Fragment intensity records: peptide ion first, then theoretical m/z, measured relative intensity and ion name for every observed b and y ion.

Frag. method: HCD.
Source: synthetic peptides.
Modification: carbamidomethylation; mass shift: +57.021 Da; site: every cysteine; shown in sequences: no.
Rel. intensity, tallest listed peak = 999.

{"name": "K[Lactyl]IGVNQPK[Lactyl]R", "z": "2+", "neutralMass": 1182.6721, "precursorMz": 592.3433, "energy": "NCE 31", "productMz": [175.119, 292.674, 314.207, 371.229, 375.235, 405.229, 407.233, 470.297, 472.288, 492.285, 584.340, 600.346, 712.399, 714.389, 813.458, 870.479, 983.563, 1009.568], "y": [411, 1, 167, 142, 6, 5, 1, 40, 257, 28, 90, 71, 27, 328, 92, 999, 127, 2], "annotation": ["y1", "b5++", "b2", "b3", "y2", "b7++", "y6++", "b4", "y3", "y8++", "b5", "y4", "b6", "y5", "y6", "y7", "y8", "b8"]}

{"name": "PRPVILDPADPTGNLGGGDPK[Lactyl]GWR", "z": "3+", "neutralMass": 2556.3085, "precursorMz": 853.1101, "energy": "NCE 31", "productMz": [175.119, 358.198, 361.198, 418.220, 444.222, 450.282, 537.801, 557.786, 563.366, 586.327, 618.336, 636.851, 665.362, 676.450, 693.842, 715.389, 722.383, 742.368, 778.925, 791.477, 807.436, 830.416, 883.926, 921.971, 944.458, 959.567, 1001.480, 1070.555, 1074.594, 1099.066, 1114.564, 1228.607, 1285.628, 1329.716, 1386.676, 1443.759, 1483.729], "y": [697, 127, 106, 135, 93, 117, 40, 53, 73, 32, 14, 134, 14, 101, 62, 669, 142, 66, 90, 591, 129, 13, 34, 12, 220, 254, 739, 198, 999, 69, 226, 148, 67, 25, 53, 42, 139], "annotation": ["y1", "y5++", "y2", "y3", "y7++", "b4", "b10++", "y10++", "b5", "b11++", "y4", "b12++", "b13++", "b6", "y13++", "y5", "b14++", "y14++", "b15++", "b7", "b16++", "y6", "y17++", "b19++", "y8", "b9", "y9", "b21++", "b10", "b22++", "y10", "y11", "y12", "b13", "y13", "b14", "y14"]}

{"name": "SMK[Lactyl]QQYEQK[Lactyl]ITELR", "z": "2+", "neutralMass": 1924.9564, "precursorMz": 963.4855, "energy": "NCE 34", "productMz": [175.119, 219.080, 288.203, 417.246, 419.196, 518.293, 547.254, 631.377, 675.313, 831.493, 959.552, 1088.595, 1251.658, 1295.594, 1379.717, 1507.775, 1707.891], "y": [432, 67, 472, 216, 593, 527, 121, 313, 77, 312, 405, 622, 999, 48, 602, 541, 42], "annotation": ["y1", "b2", "y2", "y3", "b3", "y4", "b4", "y5", "b5", "y6", "y7", "y8", "y9", "b9", "y10", "y11", "y12"]}